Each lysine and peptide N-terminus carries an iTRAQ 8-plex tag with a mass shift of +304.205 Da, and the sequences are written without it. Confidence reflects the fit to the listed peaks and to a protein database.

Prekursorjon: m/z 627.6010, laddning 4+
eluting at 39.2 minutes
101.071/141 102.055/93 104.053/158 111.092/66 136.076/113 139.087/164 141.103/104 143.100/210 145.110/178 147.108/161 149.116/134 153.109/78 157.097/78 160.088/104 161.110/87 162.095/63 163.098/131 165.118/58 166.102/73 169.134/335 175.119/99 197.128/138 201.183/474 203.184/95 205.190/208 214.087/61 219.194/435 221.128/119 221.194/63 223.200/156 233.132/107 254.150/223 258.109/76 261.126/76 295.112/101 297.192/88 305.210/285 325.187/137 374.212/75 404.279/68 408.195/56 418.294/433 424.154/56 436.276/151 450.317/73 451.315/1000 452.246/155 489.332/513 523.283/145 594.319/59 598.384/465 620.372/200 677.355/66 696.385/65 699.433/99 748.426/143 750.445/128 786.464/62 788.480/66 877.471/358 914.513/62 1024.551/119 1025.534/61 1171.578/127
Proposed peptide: LAMQEFM(+15.99)ILPVGASTFK
Assignment confidence: very strong, 99%
Modified residues: oxidation on M7 | Precursor error: -1.6 ppm | Intensity explained: 47% | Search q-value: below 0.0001 | Order taken from the database: I8-V11, G12-A13
Ions assigned: y1 at 451.315, y2 at 598.384, y3 at 699.433, y4 at 786.464, y6 at 914.513, b1 at 418.294, b2 at 489.332, b3 at 620.372, b4 at 748.426, b5 at 877.471, b6 at 1024.551, b7 at 1171.578, internal PVG at 254.150, internal PVGA at 325.187, internal M(+15.99)IL at 374.212, internal FM(+15.99)I at 408.195, internal EFM(+15.99) at 424.154, imm. Q at 101.071, imm. E at 102.055, imm. M at 104.053, intact tag at 305.210

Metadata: The sample originates from Acanthochromis polyacanthus. Recorded for this sample: material: whole brain; time: juvenile, 5 weeks old; extract: protein, tryptic peptides, SCX fractionated; mixed channels: control and elevated CO2 (short-term, long-term, inter-generational) for sensitive and tolerant parental phenotypes. Digestion: trypsin. What were the spectra measured on? Q Exactive HF.